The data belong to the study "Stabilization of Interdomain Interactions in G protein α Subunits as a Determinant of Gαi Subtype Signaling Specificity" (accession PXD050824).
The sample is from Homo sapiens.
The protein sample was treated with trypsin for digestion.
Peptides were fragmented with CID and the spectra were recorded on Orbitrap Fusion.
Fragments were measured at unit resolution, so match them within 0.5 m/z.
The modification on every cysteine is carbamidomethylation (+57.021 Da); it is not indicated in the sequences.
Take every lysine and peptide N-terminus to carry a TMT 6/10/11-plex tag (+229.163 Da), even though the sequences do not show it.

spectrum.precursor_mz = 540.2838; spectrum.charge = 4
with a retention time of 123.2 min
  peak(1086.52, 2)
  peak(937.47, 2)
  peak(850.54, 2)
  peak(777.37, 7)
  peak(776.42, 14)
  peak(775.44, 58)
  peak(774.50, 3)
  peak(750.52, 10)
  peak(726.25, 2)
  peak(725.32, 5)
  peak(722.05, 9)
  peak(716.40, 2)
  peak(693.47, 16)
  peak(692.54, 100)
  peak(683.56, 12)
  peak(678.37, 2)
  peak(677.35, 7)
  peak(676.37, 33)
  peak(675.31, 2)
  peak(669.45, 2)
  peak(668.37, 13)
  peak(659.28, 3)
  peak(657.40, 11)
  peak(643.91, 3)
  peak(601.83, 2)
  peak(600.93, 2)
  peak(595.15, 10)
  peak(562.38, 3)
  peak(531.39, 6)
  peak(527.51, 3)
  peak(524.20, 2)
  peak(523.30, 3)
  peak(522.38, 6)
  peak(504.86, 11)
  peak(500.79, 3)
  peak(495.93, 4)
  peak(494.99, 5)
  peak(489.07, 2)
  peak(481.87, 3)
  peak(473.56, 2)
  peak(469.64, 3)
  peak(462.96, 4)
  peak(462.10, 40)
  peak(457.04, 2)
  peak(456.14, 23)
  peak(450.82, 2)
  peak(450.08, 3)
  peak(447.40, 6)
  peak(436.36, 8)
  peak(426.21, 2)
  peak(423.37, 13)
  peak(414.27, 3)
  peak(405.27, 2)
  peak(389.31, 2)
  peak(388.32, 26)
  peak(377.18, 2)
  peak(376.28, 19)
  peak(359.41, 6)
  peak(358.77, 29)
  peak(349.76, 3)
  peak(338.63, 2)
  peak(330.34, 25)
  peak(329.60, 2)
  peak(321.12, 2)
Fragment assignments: 376.28 (y1 +K); 447.40 (y2 +A); 562.38 (y3 +D); 330.34 (y4(2+) +P); 716.40 (y5 +G); 358.77 (y5(2+)); 423.37 (y6(2+) +E); 643.91 (y10(2+)); 692.54 (y11(2+) +P); 676.37 (b4); 775.44 (b5 +V); 388.32 (b5(2+)); 1086.52 (b8 +PDV); 657.40 (b10(2+) +NI); 722.05 (b11(2+) +E); 750.52 (b12(2+) +G); 683.56 (y11-H2O(2+)); 377.18 (y1 13C); 677.35 (b4 13C); 776.42 (b5 13C)
First choice: MDAEVPDVNIEGPDAK 99%
Modified residues: only the fixed ones | Formula: C87[13C]8H154N20[15N]2O32S | Calculated monoisotopic mass: 2157.1029 Da | Share of listed intensity explained: 63% | Cleavages seen: 10 of 15 | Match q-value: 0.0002 | Protein: Neuroblast differentiation-associated protein AHNAK (AHNAK, Q09666) | Residues: 1418-1433 | Taxon: Homo sapiens | Neutral mass: 2157.106 Da